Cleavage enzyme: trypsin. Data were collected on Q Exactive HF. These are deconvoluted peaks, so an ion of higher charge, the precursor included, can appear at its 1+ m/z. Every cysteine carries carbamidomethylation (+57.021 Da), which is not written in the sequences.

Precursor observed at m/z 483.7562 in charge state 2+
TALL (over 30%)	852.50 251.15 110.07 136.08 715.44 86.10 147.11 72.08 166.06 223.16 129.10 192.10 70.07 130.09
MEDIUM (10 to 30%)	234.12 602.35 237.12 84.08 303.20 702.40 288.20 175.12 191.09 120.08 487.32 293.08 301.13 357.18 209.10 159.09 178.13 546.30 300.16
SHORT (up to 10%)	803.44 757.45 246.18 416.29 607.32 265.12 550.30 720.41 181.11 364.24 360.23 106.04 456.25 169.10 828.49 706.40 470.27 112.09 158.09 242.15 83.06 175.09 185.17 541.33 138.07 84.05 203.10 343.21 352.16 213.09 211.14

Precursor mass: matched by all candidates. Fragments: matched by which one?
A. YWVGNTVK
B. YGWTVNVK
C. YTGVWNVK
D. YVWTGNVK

Result: C, YTGVWNVK.

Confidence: high, 99%
Identified fragments:
immonium Y: 136.08
y1: 147.11
immonium V: 72.08
y1-18: 129.10
y1-17: 130.09
a2: 237.12
immonium K-17: 84.08
y6: 702.40
immonium W: 159.09
y4: 546.30
y7: 803.44
y2: 246.18
b2: 265.12
y3: 360.23